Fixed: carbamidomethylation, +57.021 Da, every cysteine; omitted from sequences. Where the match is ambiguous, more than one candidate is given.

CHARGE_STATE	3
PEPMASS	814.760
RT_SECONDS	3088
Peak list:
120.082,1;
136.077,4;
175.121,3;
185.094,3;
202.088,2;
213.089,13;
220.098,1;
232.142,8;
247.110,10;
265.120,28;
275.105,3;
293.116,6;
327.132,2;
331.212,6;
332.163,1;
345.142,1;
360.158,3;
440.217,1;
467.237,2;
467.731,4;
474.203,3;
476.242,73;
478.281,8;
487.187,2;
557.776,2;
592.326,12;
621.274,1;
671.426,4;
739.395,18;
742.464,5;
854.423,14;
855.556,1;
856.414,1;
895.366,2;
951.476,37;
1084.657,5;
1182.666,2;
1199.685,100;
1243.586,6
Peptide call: LQ[+0.9840]EKLYVPVKEYPDFNFVGR (confidence 0.45); LQEKLYVPVKEYPDFNFVGR at M+1 (confidence 0.45)
Deamidation and a 13C precursor both add about 1 Da.
Protein: KH domain-containing RNA-binding protein QKI (QKI, Q96PU8)
Location: 82-101
Measured neutral mass: 2441.258 Da
Labelled peaks for the first candidate: 175.12: y_1; 232.14: y_2; 331.21: y_3; 478.28: y_4; 592.33: y_5; 739.40: y_6; 854.42: y_7; 951.48: y_8; 476.24: y_8(2+); 557.78: y_9(2+); 1243.59: y_10; 467.24: y_8-18(2+); 467.73: y_8-17(2+); 185.09: internal PD-28; 213.09: internal PD; 265.12: internal EY-28; 275.11: internal EY-18; 293.12: internal EY; 360.16: internal PDF; 474.20: internal PDFN; 621.27: internal PDFNF; 120.08: imm(F); 136.08: imm(Y)

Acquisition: The sample under study is from Homo sapiens. These are HCD spectra.